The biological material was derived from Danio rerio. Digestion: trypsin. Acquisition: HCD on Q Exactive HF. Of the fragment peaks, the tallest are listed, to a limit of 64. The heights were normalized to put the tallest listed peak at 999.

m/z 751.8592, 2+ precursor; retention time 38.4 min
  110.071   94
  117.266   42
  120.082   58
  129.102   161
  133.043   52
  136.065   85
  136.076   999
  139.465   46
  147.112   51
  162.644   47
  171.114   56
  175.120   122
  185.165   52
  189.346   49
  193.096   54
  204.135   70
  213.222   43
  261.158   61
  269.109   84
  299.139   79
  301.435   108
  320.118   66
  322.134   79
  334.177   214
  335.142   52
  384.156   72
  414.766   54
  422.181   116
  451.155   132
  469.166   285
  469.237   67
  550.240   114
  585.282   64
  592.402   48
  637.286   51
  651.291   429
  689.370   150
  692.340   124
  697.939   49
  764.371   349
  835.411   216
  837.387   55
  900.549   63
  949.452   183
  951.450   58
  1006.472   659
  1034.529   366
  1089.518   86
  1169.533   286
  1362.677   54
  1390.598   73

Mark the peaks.
175.120 -> y1+ | 422.181 -> y3+ | 550.240 -> y4+ | 651.291 -> y5+ | 764.371 -> y6+ | 835.411 -> y7+ | 949.452 -> y8+ | 1006.472 -> y9+ | 1169.533 -> y10+ | 585.282 -> y10++ | 171.114 -> b2+ | 334.177 -> b3+ | 384.156 -> internal GYY | 133.043 -> imm(C(cam)) | 136.076 -> imm(Y)

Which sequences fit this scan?
- LGYYGNALTQSC(cam)R (99%)

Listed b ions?
b2 and b3.

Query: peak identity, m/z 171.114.
That's b2+ at m/z 171.114, in other words the first 2 residues (LG), charge 1+.

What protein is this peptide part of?
Laminin subunit beta-1 (lamb1a, Q8JHV7), residues 1010 to 1022.

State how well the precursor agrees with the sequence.
Theoretical m/z = 751.8565, thus error = +3.6 ppm.